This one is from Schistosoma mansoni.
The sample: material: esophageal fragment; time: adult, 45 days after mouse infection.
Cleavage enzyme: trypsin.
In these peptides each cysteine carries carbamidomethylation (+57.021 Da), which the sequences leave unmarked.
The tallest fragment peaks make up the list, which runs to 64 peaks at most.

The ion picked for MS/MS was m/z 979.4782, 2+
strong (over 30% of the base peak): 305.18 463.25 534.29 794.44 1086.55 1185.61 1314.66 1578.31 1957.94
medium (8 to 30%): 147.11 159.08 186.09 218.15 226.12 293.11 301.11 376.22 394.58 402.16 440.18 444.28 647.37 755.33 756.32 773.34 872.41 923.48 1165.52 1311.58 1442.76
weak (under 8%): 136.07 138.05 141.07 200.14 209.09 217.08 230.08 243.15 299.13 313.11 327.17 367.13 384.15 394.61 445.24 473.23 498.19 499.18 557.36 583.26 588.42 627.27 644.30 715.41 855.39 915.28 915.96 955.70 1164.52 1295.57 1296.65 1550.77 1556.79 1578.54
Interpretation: ANDTNKEVYEFLASASAK, confident
Mods: none | Chemical formula: C85H132N22O31 | Precursor mass error: -0.5 ppm | Matched intensity: 82% | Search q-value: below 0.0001 | From protein: Aconitate hydratase, mitochondrial (A0A3Q0KGR3) | Order taken from the database: A1-N2
What each peak is:
y1	147.11
y2	218.15
y3	305.18
y4	376.22
y5	463.25
y6	534.29
y7	647.37
y8	794.44
y9	923.48
y10	1086.55
y11	1185.61
y12	1314.66
y13	1442.76
y14	1556.79
b2	186.09
b3	301.11
b4	402.16
b6	644.30
b7	773.34
b8	872.41
b10	1164.52
b11	1311.58
y2-H2O	200.14
y5-H2O	445.24
y12-H2O	1296.65
b4-H2O	384.15
b5-H2O	498.19
b5-NH3	499.18
b6-NH3	627.27
b7-H2O	755.33
b7-NH3	756.32
b8-NH3	855.39
p	1957.94
AS-H2O internal	141.07
AS internal	159.08
DT internal	217.08
ND internal	230.08
NK internal	243.15
YE internal	293.11
YEF internal	440.18
TNKE internal	473.23
imm Y	136.07
b10 13C	1165.52